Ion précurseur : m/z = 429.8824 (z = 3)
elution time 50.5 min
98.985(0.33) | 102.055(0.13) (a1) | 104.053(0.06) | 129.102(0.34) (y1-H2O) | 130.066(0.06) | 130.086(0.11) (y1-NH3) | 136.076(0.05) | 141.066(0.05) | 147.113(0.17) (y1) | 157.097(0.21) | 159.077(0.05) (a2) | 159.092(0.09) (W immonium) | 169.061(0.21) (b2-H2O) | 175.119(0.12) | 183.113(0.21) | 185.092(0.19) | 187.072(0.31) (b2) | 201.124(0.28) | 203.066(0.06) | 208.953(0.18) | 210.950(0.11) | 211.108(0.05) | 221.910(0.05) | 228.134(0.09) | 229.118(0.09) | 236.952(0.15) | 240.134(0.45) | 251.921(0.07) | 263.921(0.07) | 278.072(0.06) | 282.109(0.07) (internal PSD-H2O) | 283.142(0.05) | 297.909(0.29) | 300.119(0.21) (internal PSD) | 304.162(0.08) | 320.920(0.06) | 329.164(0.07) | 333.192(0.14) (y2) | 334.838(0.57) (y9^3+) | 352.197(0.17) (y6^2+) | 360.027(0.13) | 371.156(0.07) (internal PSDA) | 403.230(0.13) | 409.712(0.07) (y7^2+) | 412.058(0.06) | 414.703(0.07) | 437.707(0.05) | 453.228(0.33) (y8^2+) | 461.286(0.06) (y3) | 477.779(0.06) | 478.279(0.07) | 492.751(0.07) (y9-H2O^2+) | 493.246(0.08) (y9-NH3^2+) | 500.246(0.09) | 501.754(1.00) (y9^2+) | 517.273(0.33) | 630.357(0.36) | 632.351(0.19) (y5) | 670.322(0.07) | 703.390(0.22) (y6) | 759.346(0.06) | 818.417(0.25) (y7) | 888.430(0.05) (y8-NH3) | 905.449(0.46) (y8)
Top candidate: EGVPSDAGNKWK
P(correct): 99%
Precursor error: -0.1 ppm; Share of listed intensity explained: 52%; Bond coverage: 9 of 11; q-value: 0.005; Measured neutral mass: 1286.625 Da; Termini: one end was not made by the enzyme; Order taken from the database: E1-G2, G8-N9

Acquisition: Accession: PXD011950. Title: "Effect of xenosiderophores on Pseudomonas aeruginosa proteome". Sample origin: Pseudomonas aeruginosa PAO1. Conditions of this sample: strain: PAO1; material: cell lysate; medium: iron-starvation medium. The proteins underwent trypsin digestion. The experiment used Q Exactive as its mass spectrometer.